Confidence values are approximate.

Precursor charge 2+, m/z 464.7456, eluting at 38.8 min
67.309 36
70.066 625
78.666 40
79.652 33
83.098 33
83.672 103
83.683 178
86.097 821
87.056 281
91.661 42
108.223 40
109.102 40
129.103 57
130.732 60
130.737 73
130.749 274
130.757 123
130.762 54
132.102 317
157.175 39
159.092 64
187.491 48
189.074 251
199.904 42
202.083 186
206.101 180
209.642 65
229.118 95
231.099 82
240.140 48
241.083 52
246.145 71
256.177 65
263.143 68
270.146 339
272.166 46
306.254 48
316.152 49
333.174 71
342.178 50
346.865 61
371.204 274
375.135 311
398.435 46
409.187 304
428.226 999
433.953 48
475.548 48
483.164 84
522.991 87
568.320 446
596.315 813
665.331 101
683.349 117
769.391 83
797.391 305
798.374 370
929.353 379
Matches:
#1 RVDGPASNL (confident)
Molecular formula: C38H65N13O14
Error: -0.8 ppm
Cleavages seen: 7 of 8
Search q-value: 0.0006
Fragment annotation:
67.309 36 unknown
70.066 625 imm(P)
78.666 40 unknown
79.652 33 unknown
83.098 33 unknown
83.672 103 unknown
83.683 178 unknown
86.097 821 imm(L/I)
87.056 281 imm(N)
91.661 42 unknown
108.223 40 unknown
109.102 40 unknown
129.103 57 unknown
130.732 60 unknown
130.737 73 unknown
130.749 274 unknown
130.757 123 unknown
130.762 54 unknown
132.102 317 y1
157.175 39 unknown
159.092 64 unknown
187.491 48 unknown
189.074 251 unknown
199.904 42 unknown
202.083 186 int SN
206.101 180 b4-NH3^2
209.642 65 unknown
229.118 95 y2-NH3
231.099 82 unknown
240.140 48 unknown
241.083 52 unknown
246.145 71 y2
256.177 65 b2
263.143 68 b5^2
270.146 339 unknown
272.166 46 unknown
306.254 48 unknown
316.152 49 y3-NH3
333.174 71 y3
342.178 50 b7^2
346.865 61 unknown
371.204 274 b3
375.135 311 unknown
398.435 46 unknown
409.187 304 unknown
428.226 999 b4
433.953 48 unknown
475.548 48 unknown
483.164 84 unknown
522.991 87 unknown
568.320 446 a6
596.315 813 b6
665.331 101 b7-H2O
683.349 117 b7
769.391 83 a8
797.391 305 b8
798.374 370 unknown
929.353 379 unknown

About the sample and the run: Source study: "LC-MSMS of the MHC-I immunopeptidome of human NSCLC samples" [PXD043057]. The sample derives from Homo sapiens. The sample: material: lung tumor tissue; clinical group: non-small cell lung carcinoma; extract: MHC class I immunoprecipitation (W6/32), eluted peptides. The peptides were not produced by a protease digestion step. Instrument = orbitrap.